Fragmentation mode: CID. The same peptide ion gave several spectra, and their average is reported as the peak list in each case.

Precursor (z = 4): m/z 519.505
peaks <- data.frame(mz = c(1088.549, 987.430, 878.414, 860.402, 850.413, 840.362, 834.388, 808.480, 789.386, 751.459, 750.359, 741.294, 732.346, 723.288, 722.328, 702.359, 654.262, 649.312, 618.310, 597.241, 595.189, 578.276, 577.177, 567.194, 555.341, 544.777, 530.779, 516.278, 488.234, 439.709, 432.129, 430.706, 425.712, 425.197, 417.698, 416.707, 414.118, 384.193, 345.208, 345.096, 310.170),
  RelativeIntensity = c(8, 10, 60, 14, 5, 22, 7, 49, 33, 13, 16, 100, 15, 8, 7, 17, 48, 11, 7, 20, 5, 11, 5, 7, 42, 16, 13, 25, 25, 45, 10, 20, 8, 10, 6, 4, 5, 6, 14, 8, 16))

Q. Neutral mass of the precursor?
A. Computed: 2073.991 Da. Method: (m/z − 1.00728) × 4.

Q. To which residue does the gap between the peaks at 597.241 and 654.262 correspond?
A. With a residue mass of 57.021, glycine (G) matches the gap of 57.021.

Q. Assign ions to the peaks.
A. 310.17 -> y2 | 425.20 -> y3 | 597.24 -> y5 | 654.26 -> y6 | 741.29 -> y7 | 840.36 -> y8 | 987.43 -> y9 | 578.28 -> b5 | 649.31 -> b6 | 750.36 -> b7 | 878.41 -> b8 | 439.71 -> b8^2+ | 488.23 -> b9^2+ | 1088.55 -> b10 | 544.78 -> b10^2+ | 618.31 -> b11^2+ | 723.29 -> y7-18 | 732.35 -> b7-18 | 860.40 -> b8-18 | 430.71 -> b8-18^2+ | 702.36 -> b13-18^2+ | 850.41 -> a8 | 345.10 -> GGDD internal | 384.19 -> VHF internal

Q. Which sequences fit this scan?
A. GVHFHATQPLFVSGGDDYK
ID confidence: secure, 99%

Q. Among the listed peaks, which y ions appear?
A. y2, y3, y5, y6, y7, y8 and y9.

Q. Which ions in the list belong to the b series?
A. b5, b6, b7, b8, b9, b10 and b11.

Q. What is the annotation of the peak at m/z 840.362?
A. m/z 840.362, ion y8, the last 8 residues (VSGGDDYK), charge 1+.